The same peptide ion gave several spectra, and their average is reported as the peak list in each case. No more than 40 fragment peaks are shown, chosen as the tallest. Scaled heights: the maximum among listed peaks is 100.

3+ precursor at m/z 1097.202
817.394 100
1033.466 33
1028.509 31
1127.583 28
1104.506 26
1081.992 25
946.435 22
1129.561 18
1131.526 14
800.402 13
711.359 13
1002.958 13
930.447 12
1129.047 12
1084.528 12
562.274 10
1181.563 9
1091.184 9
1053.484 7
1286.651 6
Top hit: TQAVETVAEVVGTGN(deam)GSLQETLASEPSAN(deam)GAATK [0.85]; alternatively TQAVETVAEVVGTGNGSLQ(deam)ETLASEPSAN(deam)GAATK [0.05]
Localization is not certain.
Molecular formula: C136H225N37O57
Explained intensity: 83%
Fragment matches for the first candidate: 562.274 [y6] | 711.359 [b7-H2O] | 800.402 [b8] | 817.394 [y9] | 946.435 [y10] | 1002.958 [y21 2+] | 1028.509 [b10] | 1033.466 [y11] | 1053.484 [y22 2+] | 1081.992 [y23 2+] | 1091.184 [prec-H2O 3+] | 1104.506 [y12] | 1127.583 [b11] | 1131.526 [y24 2+]

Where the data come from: The sample under study is from Zea mays. How were the ions fragmented? By CID.